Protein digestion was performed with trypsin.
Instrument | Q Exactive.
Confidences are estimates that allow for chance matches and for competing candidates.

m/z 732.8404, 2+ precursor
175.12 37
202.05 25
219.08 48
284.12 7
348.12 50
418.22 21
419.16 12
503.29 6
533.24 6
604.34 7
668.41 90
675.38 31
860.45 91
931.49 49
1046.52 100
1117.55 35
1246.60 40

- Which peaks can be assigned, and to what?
  y_1 at 175.12, b_2 at 219.08, b_3-CH4SO at 284.12, b_3 at 348.12, b_4 at 419.16, y_4 at 503.29, y_5 at 604.34, y_6 at 675.38, y_8 at 860.45, y_9 at 931.49, y_10 at 1046.52, y_11 at 1117.55, y_12 at 1246.60

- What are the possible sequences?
  * AM[Oxidation]EADAGQATSQLR | 0.99

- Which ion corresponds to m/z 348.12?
  The signal at m/z 348.12 is annotated b_3: the first 3 residues (AME), charge 1+.

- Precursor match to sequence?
  The calculated m/z is 732.8410, so the error is -0.8 ppm.

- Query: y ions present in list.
  y1, y4, y5, y6, y8, y9, y10, y11 and y12.

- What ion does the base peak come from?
  Ion y_10 is the peak at m/z 1046.52: the last 10 residues (DAGQATSQLR), charge 1+.